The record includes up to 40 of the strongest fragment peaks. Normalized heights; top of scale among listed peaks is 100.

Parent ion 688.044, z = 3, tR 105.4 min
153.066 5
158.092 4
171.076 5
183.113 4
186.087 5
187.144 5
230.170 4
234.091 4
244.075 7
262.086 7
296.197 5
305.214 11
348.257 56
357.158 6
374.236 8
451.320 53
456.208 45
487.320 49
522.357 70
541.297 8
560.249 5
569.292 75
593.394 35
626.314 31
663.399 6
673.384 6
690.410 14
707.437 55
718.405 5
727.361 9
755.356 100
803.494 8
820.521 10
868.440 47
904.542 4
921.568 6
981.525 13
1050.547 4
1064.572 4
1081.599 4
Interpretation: [+304.2071]-C[+47.9847]LGELIC[+57.0215]TLNAAK[+304.2071]
Match confidence: 90%
Modifications: a TMTpro tag on the N-terminus, trioxidation on C1, carbamidomethylation on C7 and a TMTpro tag on K13
Chemical formula: C75[13C]14H154N18[15N]4O28S2
Theoretical neutral mass: 2061.1095 Da
Explained intensity: 77%
Cleavages seen: 12 of 12
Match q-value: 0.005
Residues whose order the peaks leave open: none
Labelled peaks:
y1	451.320
y2	522.357
y3	593.394
y4	707.437
y5	820.521
y6	921.568
y7	1081.599
b1	456.208
b2	569.292
b3	626.314
b4	755.356
b5	868.440
b6	981.525
y4-NH3	690.410
y5-NH3	803.494
y6-NH3	904.542
y7-NH3	1064.572
a4	727.361
internal NA-CO	158.092
internal NA	186.087
internal C[+57.0215]T-CO	234.091
internal C[+57.0215]T-H2O	244.075
internal C[+57.0215]T	262.086
intact tag	305.214

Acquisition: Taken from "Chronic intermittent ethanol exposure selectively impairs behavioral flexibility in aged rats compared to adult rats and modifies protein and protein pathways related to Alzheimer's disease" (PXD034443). organism=Rattus norvegicus. Enzymatic digestion was performed using trypsin. Spectra were acquired on Q Exactive HF.